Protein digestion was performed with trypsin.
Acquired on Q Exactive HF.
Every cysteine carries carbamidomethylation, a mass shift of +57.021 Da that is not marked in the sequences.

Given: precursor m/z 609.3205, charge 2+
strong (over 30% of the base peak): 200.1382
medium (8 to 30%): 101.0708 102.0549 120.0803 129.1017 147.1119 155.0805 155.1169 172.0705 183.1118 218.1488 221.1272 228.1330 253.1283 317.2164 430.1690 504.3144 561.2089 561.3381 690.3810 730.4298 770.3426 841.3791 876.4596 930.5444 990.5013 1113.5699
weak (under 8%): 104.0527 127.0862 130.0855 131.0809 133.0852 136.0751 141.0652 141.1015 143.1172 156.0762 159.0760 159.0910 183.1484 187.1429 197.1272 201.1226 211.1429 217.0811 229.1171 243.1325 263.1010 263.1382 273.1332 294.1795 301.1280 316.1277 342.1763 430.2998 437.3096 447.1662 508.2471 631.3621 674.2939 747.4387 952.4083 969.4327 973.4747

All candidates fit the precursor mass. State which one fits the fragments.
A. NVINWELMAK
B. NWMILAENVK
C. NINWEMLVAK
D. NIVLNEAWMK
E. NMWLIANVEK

C: NINWEMLVAK.

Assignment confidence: confident
Peak assignments: 147.1119 (y1), 218.1488 (y2), 317.2164 (y3), 430.2998 (y4), 561.3381 (y5), 690.3810 (y6), 876.4596 (y7), 990.5013 (y8), 228.1330 (b2), 342.1763 (b3), 129.1017 (y1-H2O), 130.0855 (y1-NH3), 201.1226 (y2-NH3), 973.4747 (y8-NH3), 200.1382 (a2), 273.1332 (internal NW-CO), 301.1280 (internal NW), 316.1277 (internal WE), 430.1690 (internal NWE), 447.1662 (internal WEM), 561.2089 (internal NWEM), 102.0549 (imm(E)), 104.0527 (imm(M)), 159.0910 (imm(W))